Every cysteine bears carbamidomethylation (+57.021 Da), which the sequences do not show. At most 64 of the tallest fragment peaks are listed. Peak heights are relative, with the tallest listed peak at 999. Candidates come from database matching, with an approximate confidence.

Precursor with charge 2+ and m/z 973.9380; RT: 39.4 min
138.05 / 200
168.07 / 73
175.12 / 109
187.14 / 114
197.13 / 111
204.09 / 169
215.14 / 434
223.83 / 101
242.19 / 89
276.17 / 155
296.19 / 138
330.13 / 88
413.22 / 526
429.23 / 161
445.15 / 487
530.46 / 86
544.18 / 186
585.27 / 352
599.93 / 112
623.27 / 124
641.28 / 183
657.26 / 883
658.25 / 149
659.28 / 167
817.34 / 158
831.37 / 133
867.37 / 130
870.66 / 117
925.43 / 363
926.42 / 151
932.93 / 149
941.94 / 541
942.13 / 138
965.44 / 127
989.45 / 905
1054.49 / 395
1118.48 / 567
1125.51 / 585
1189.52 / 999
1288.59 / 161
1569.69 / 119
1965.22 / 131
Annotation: 175.12 is y1 +R, 276.17 is y2 +T, 413.22 is y3 +H, 585.27 is y5 +GD, 831.37 is y7 +M(ox)V, 989.45 is y9 +GT, 1118.48 is y10 +E, 1189.52 is y11 +A, 1288.59 is y12 +V, 817.34 is y15++ +DDD, 215.14 is b2 +LT, 429.23 is b4 +VD, 659.28 is b6 +DD, 1054.49 is y10-CH4SO, 197.13 is b2-H2O, 296.19 is b3-H2O, 641.28 is b6-H2O, 187.14 is a2, 941.94 is precursor-CH4SO++, 445.15 is internal-VDDD
Interpretation: LTVDDDVAEGTM(ox)VGDHTR
Confidence: almost certain, 99%
Modifications: oxidation on M12; Elemental formula: C78H127N23O33S; Measured neutral mass: 1945.861 Da; Residues whose order the peaks leave open: L1-T2, G10-T11, M12-V13, G14-D15

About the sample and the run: Species sampled: Mus musculus. Mice fed 13C6-lysine diet for 6-8 days; tissue fractionated, proteins detergent-extracted, SDS-PAGE, 16 gel slices in-gel trypsin digested; nanoLC C18 120 min gradient, Q Exactive Plus DDA HCD; SILAM turnover and label-free quantification in MaxQuant. Experimental condition: medium: heavy lysine (13C6-lysine) diet. Digestion: trypsin. Fragmentation = HCD.